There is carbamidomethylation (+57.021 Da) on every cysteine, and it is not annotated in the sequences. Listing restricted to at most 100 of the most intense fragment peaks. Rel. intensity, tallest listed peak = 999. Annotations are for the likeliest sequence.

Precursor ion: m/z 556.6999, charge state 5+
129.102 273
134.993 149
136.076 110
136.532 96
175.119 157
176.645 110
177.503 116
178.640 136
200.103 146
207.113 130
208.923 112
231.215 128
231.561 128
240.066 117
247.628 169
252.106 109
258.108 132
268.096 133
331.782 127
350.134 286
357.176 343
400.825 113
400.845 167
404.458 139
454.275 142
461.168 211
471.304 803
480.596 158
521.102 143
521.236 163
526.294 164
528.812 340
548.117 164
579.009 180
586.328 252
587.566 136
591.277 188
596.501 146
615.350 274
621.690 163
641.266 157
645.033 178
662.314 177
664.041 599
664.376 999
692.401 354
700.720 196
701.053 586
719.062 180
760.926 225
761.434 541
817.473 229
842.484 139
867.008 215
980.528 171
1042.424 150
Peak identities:
175.119: y1
471.304: y4
586.328: y5
842.484: y8
528.812: y10^2
692.401: y13^2
760.926: y14^2
817.473: y15^2
867.008: y16^2
645.033: y18^3
664.041: y19^3
357.176: b3
591.277: b5
662.314: b6
454.275: y4-17
258.108: int(GAE)
350.134: int(DYA)
136.076: Y immonium
664.376: y19^3 13C
Proposed peptide: LQDYAAQGAEVLHLVDLTGAKDPAKR
Chance of being right: 99%
Modified residues: none
Chemical formula: C122H199N35O39
Calculated mass: 2778.4664 Da
Mass error: -1.2 ppm
Share of listed intensity explained: 48%
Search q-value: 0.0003
Protein: 1-(5-phosphoribosyl)-5-[(5-phosphoribosylamino)methylideneamino] imidazole-4-carboxamide isomerase (hisA, Q9S5G4)
Residues: 35-60
Species: Escherichia coli
Observed mass: 2778.463 Da
Residues whose order the peaks leave open: L1-D3, Y4-A5, A9-E10, L14-D16, L17-T18, G19-K21, P23-K25

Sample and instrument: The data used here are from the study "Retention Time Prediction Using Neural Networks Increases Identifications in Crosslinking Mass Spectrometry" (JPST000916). The origin of the sample is Escherichia coli. E. coli K-12 lysate SEC-fractionated, crosslinked with DSS, pooled, reduced/alkylated, LysC/trypsin digested, SCX and hSAX fractionated; nano-RP C18 50 cm LC, Q Exactive HF (or Fusion Lumos), top10 stepped-HCD, precursors z=3-6. Sample conditions: material: Fanconi anaemia monoubiquitin ligase complex; extract: SCX fractionation; fraction: SCX 25 to 28. Cleaved with trypsin.